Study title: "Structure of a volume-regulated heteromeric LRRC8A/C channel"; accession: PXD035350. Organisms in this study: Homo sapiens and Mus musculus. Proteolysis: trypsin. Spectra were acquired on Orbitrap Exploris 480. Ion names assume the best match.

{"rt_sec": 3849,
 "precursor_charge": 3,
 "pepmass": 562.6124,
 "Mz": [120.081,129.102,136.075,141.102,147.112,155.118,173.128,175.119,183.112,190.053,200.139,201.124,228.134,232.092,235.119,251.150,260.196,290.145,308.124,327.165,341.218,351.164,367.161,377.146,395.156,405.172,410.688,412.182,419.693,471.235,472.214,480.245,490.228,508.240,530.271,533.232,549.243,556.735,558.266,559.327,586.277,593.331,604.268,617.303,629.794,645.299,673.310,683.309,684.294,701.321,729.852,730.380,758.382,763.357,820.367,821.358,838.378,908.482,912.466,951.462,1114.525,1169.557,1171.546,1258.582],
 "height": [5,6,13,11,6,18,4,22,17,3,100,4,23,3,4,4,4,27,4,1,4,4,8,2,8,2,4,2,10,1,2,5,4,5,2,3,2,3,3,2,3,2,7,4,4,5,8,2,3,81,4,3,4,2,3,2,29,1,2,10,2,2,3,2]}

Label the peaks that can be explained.
175.12 is y1, 290.15 is y2, 405.17 is y3, 533.23 is y4, 604.27 is y5, 701.32 is y6, 351.16 is y6^2, 838.38 is y7, 419.69 is y7^2, 951.46 is y8, 1114.53 is y9, 1171.55 is y10, 586.28 is y10^2, 1258.58 is y11, 629.79 is y11^2, 673.31 is y12^2, 729.85 is y13^2, 228.13 is b2, 341.22 is b3, 683.31 is y6-H2O, 684.29 is y6-NH3, 820.37 is y7-H2O, 821.36 is y7-NH3, 410.69 is y7-H2O^2, 200.14 is a2, 173.13 is LS-CO internal, 183.11 is LS-H2O internal, 201.12 is LS internal, 232.09 is SSG internal, 235.12 is HP internal, 251.15 is IH internal, 308.12 is SGY internal, 395.16 is SSGY internal, 412.18 is PAQD internal, 471.24 is GYIH internal, 136.08 is imm(Y)

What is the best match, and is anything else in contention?
NILSSGYIHPAQDDR
Estimated confidence: almost certain